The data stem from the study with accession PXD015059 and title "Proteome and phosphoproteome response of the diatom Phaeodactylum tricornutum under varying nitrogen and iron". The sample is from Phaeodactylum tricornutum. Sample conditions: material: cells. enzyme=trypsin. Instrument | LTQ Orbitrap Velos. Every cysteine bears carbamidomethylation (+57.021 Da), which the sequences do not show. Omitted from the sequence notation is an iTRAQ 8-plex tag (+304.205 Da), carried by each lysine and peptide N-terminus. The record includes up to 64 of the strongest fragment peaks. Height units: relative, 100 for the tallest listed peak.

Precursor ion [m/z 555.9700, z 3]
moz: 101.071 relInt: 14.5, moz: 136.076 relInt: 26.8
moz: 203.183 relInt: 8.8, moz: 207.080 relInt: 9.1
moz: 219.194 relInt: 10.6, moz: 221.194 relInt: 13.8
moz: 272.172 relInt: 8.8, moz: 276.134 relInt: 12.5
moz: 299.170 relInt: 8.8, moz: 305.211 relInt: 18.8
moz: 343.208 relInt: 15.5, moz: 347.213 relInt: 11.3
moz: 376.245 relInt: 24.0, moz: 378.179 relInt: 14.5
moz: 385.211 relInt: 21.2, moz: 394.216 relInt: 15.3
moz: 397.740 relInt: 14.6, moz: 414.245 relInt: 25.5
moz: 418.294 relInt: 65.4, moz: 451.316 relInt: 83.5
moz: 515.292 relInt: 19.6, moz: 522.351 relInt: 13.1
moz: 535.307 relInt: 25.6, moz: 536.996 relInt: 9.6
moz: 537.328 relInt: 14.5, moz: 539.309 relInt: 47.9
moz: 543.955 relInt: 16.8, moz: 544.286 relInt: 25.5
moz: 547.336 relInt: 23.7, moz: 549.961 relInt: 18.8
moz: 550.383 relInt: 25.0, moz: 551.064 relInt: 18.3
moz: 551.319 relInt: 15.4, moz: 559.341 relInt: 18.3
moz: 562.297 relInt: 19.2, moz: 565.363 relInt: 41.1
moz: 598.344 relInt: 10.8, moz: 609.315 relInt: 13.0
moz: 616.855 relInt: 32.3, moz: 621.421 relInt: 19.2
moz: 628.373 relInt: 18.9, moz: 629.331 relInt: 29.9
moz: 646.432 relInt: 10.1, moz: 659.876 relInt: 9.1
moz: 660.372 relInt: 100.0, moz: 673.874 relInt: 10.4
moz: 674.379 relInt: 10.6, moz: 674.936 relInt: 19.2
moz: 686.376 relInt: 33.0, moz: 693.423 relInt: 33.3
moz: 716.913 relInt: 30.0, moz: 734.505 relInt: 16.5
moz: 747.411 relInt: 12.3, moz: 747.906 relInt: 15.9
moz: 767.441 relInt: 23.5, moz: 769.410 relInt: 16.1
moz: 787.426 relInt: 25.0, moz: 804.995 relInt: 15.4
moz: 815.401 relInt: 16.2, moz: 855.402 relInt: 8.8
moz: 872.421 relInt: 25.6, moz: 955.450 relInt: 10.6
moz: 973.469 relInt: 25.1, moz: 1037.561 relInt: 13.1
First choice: LFQTGN[Deamidated]ANTAAPR
Certainty: 0.85
Next best: LFQTGNAN[Deamidated]TAAPR (0.10)
The peaks do not settle the modification site.
PTMs: deamidation on N6 | Formula: C65[13C]7H116N21[15N]O23 | Theoretical neutral mass: 1664.8789 Da | Mass error: +5.6 ppm | Share of listed intensity explained: 28% | Backbone bonds with an ion: 10 of 12 | Species: Phaeodactylum tricornutum | Measured neutral mass: 1664.888 Da
Fragment matches for the leading candidate:
moz: 101.071 relInt: 14.5 ion: Q immonium, moz: 136.076 relInt: 26.8 ion: n/a
moz: 203.183 relInt: 8.8 ion: n/a, moz: 207.080 relInt: 9.1 ion: n/a
moz: 219.194 relInt: 10.6 ion: n/a, moz: 221.194 relInt: 13.8 ion: n/a
moz: 272.172 relInt: 8.8 ion: y2, moz: 276.134 relInt: 12.5 ion: n/a
moz: 299.170 relInt: 8.8 ion: n/a, moz: 305.211 relInt: 18.8 ion: cleaved tag
moz: 343.208 relInt: 15.5 ion: y3, moz: 347.213 relInt: 11.3 ion: n/a
moz: 376.245 relInt: 24.0 ion: n/a, moz: 378.179 relInt: 14.5 ion: n/a
moz: 385.211 relInt: 21.2 ion: n/a, moz: 394.216 relInt: 15.3 ion: n/a
moz: 397.740 relInt: 14.6 ion: n/a, moz: 414.245 relInt: 25.5 ion: y4
moz: 418.294 relInt: 65.4 ion: b1, moz: 451.316 relInt: 83.5 ion: n/a
moz: 515.292 relInt: 19.6 ion: y5, moz: 522.351 relInt: 13.1 ion: n/a
moz: 535.307 relInt: 25.6 ion: n/a, moz: 536.996 relInt: 9.6 ion: n/a
moz: 537.328 relInt: 14.5 ion: n/a, moz: 539.309 relInt: 47.9 ion: n/a
moz: 543.955 relInt: 16.8 ion: n/a, moz: 544.286 relInt: 25.5 ion: n/a
moz: 547.336 relInt: 23.7 ion: n/a, moz: 549.961 relInt: 18.8 ion: p-H2O(3+)
moz: 550.383 relInt: 25.0 ion: n/a, moz: 551.064 relInt: 18.3 ion: n/a
moz: 551.319 relInt: 15.4 ion: n/a, moz: 559.341 relInt: 18.3 ion: n/a
moz: 562.297 relInt: 19.2 ion: n/a, moz: 565.363 relInt: 41.1 ion: b2
moz: 598.344 relInt: 10.8 ion: n/a, moz: 609.315 relInt: 13.0 ion: n/a
moz: 616.855 relInt: 32.3 ion: n/a, moz: 621.421 relInt: 19.2 ion: n/a
moz: 628.373 relInt: 18.9 ion: n/a, moz: 629.331 relInt: 29.9 ion: y6
moz: 646.432 relInt: 10.1 ion: n/a, moz: 659.876 relInt: 9.1 ion: n/a
moz: 660.372 relInt: 100.0 ion: n/a, moz: 673.874 relInt: 10.4 ion: n/a
moz: 674.379 relInt: 10.6 ion: n/a, moz: 674.936 relInt: 19.2 ion: n/a
moz: 686.376 relInt: 33.0 ion: n/a, moz: 693.423 relInt: 33.3 ion: b3
moz: 716.913 relInt: 30.0 ion: n/a, moz: 734.505 relInt: 16.5 ion: n/a
moz: 747.411 relInt: 12.3 ion: n/a, moz: 747.906 relInt: 15.9 ion: n/a
moz: 767.441 relInt: 23.5 ion: n/a, moz: 769.410 relInt: 16.1 ion: n/a
moz: 787.426 relInt: 25.0 ion: n/a, moz: 804.995 relInt: 15.4 ion: n/a
moz: 815.401 relInt: 16.2 ion: y8, moz: 855.402 relInt: 8.8 ion: y9-NH3
moz: 872.421 relInt: 25.6 ion: y9, moz: 955.450 relInt: 10.6 ion: y10-H2O
moz: 973.469 relInt: 25.1 ion: y10, moz: 1037.561 relInt: 13.1 ion: b7